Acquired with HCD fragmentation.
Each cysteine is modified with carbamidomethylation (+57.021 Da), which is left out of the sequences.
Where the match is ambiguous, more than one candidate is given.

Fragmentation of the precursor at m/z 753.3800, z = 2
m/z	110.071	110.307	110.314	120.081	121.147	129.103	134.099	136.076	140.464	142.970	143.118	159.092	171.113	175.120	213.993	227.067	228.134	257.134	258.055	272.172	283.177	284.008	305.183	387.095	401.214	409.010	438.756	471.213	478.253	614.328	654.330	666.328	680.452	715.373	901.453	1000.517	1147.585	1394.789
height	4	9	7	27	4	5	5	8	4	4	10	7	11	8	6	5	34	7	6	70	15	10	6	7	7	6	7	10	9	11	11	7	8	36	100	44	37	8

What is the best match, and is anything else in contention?
- GLGMFVWTNVEPR (0.90)

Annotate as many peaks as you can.
175.120	y1
272.172	y2
401.214	y3
614.328	y5
715.373	y6
901.453	y7
1000.517	y8
1147.585	y9
171.113	b2
228.134	b3
143.118	a2
120.081	imm F
159.092	imm W

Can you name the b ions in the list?
b2 and b3.

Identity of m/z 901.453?
At m/z 901.453 the ion is y7, which denotes the last 7 residues (WTNVEPR), charge 1+.